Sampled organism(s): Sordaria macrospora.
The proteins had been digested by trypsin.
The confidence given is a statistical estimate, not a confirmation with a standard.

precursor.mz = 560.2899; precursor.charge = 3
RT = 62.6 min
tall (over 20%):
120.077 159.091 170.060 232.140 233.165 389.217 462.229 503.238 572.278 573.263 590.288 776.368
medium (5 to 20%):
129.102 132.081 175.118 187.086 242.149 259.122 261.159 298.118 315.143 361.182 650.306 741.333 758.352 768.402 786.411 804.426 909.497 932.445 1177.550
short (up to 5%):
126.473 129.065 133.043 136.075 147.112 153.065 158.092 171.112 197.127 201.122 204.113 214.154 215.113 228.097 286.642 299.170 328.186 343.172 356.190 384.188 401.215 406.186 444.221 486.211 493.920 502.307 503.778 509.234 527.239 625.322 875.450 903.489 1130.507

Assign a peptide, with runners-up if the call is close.
FIQLGSTGVWQTEGR
Confidence in the match: high, 99%

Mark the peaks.
y1-NH3 158.092; immonium W 159.091; internal LG 171.112; y1 175.118; internal IQ-CO 214.154; y2-NH3 215.113; y2 232.140; a2 233.165; internal IQ 242.149; b2 261.159; y5-H2O++ 286.642; internal QLG 299.170; internal WQ 315.143; y3-H2O 343.172; y3 361.182; b3 389.217; y4-H2O 444.221; y4 462.229; b4 502.307; y5-H2O 572.278; y5-NH3 573.263; y5 590.288; y6-H2O 758.352; y6 776.368; b8-H2O 786.411; b8 804.426; b9 903.489; y11 1177.550

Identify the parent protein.
NAD(P)-binding domain-containing protein (SMACR_05872, A0A8S8ZKC5), residues 106 to 120.